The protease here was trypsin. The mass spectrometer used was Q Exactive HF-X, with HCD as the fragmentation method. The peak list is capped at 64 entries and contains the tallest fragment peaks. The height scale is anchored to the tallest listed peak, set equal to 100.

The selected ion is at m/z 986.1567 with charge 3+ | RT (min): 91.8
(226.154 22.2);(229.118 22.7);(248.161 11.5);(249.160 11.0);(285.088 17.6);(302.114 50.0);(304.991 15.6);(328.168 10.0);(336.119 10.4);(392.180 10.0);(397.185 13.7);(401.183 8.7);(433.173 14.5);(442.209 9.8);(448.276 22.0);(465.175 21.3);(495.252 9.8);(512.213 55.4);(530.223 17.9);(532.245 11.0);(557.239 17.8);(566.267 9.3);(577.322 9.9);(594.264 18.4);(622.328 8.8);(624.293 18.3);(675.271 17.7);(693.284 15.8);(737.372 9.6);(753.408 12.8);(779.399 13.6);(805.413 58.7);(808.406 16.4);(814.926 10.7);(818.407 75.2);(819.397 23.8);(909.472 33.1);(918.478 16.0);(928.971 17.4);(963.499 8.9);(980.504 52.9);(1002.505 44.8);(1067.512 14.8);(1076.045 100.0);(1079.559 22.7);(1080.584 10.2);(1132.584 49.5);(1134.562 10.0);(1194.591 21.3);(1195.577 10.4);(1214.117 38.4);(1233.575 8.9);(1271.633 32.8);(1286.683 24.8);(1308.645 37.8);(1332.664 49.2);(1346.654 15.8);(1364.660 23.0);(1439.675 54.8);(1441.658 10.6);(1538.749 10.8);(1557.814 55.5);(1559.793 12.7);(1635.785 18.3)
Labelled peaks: 226.15 = internal-PK | 229.12 = b2 | 248.16 = y2 | 302.11 = internal-WD | 392.18 = internal-DYI | 397.19 = b3-H2O | 401.18 = internal-VWD | 448.28 = y4 | 465.18 = internal-WDY | 512.21 = b4-H2O | 530.22 = b4 | 577.32 = y5 | 675.27 = b5-H2O | 693.28 = b5 | 779.40 = y14++ | 805.41 = y7 | 814.93 = y15++ | 918.48 = y8 | 928.97 = y17++ | 1002.51 = y18++ | 1067.51 = b18-H2O++ | 1076.05 = y19++ | 1132.58 = y20++ | 1134.56 = y10 | 1214.12 = y21++ | 1271.63 = y22++ | 1332.66 = y12 | 1346.65 = b23-NH3++ | 1364.66 = y23++ | 1557.81 = y14
Possible peptides:
#1 EVWDYIFFNNAPKPTTDIPMESLTK	firm
Mods: none
Theoretical neutral mass: 2955.4364 Da
Intensity explained: 56%